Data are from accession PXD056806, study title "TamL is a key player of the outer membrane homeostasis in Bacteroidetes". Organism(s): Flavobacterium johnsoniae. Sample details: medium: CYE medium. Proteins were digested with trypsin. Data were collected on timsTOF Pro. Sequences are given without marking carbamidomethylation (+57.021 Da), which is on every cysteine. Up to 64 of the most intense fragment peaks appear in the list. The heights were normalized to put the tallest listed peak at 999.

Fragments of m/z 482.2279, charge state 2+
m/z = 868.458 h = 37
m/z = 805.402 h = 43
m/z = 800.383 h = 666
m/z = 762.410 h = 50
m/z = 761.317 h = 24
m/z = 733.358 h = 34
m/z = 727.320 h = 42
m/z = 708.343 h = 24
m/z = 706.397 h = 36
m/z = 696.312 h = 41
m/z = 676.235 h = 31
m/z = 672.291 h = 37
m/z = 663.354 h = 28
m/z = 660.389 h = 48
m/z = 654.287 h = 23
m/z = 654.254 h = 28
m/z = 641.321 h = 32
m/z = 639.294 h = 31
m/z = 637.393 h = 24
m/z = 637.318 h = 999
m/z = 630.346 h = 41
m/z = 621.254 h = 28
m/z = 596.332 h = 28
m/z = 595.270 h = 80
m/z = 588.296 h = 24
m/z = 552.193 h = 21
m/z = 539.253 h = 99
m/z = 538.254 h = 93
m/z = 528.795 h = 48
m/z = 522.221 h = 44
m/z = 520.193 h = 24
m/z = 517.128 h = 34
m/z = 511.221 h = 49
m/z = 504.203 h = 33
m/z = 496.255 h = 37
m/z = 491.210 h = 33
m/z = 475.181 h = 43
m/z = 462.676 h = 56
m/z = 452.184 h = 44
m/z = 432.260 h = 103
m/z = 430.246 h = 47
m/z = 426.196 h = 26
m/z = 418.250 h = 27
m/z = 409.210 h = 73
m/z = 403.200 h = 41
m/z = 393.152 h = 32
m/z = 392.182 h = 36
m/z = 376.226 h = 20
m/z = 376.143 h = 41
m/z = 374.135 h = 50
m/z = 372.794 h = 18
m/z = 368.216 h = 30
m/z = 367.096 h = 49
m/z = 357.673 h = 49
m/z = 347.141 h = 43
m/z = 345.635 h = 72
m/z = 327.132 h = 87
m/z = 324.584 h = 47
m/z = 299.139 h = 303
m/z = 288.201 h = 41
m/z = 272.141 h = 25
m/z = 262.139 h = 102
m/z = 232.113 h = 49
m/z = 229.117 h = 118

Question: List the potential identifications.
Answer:
- YYVEFDK, very high, 98%

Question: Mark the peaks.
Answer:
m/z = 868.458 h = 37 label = none
m/z = 805.402 h = 43 label = none
m/z = 800.383 h = 666 label = y6
m/z = 762.410 h = 50 label = none
m/z = 761.317 h = 24 label = none
m/z = 733.358 h = 34 label = none
m/z = 727.320 h = 42 label = none
m/z = 708.343 h = 24 label = none
m/z = 706.397 h = 36 label = none
m/z = 696.312 h = 41 label = none
m/z = 676.235 h = 31 label = none
m/z = 672.291 h = 37 label = none
m/z = 663.354 h = 28 label = none
m/z = 660.389 h = 48 label = none
m/z = 654.287 h = 23 label = none
m/z = 654.254 h = 28 label = none
m/z = 641.321 h = 32 label = none
m/z = 639.294 h = 31 label = none
m/z = 637.393 h = 24 label = none
m/z = 637.318 h = 999 label = y5
m/z = 630.346 h = 41 label = none
m/z = 621.254 h = 28 label = none
m/z = 596.332 h = 28 label = none
m/z = 595.270 h = 80 label = none
m/z = 588.296 h = 24 label = none
m/z = 552.193 h = 21 label = none
m/z = 539.253 h = 99 label = internal YVEF
m/z = 538.254 h = 93 label = y4
m/z = 528.795 h = 48 label = none
m/z = 522.221 h = 44 label = none
m/z = 520.193 h = 24 label = none
m/z = 517.128 h = 34 label = none
m/z = 511.221 h = 49 label = none
m/z = 504.203 h = 33 label = none
m/z = 496.255 h = 37 label = none
m/z = 491.210 h = 33 label = internal VEFD
m/z = 475.181 h = 43 label = none
m/z = 462.676 h = 56 label = none
m/z = 452.184 h = 44 label = none
m/z = 432.260 h = 103 label = none
m/z = 430.246 h = 47 label = none
m/z = 426.196 h = 26 label = b3
m/z = 418.250 h = 27 label = none
m/z = 409.210 h = 73 label = y3
m/z = 403.200 h = 41 label = none
m/z = 393.152 h = 32 label = none
m/z = 392.182 h = 36 label = y3-NH3
m/z = 376.226 h = 20 label = none
m/z = 376.143 h = 41 label = none
m/z = 374.135 h = 50 label = none
m/z = 372.794 h = 18 label = none
m/z = 368.216 h = 30 label = none
m/z = 367.096 h = 49 label = none
m/z = 357.673 h = 49 label = none
m/z = 347.141 h = 43 label = none
m/z = 345.635 h = 72 label = none
m/z = 327.132 h = 87 label = b2
m/z = 324.584 h = 47 label = none
m/z = 299.139 h = 303 label = a2
m/z = 288.201 h = 41 label = none
m/z = 272.141 h = 25 label = none
m/z = 262.139 h = 102 label = y2
m/z = 232.113 h = 49 label = none
m/z = 229.117 h = 118 label = internal VE

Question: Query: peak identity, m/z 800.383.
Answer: The peak at m/z 800.383 belongs to y6, i.e. the last 6 residues (YVEFDK), charge 1+.

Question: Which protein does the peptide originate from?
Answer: Arginine--tRNA ligase (argS, A5FND6), residues 197 to 203.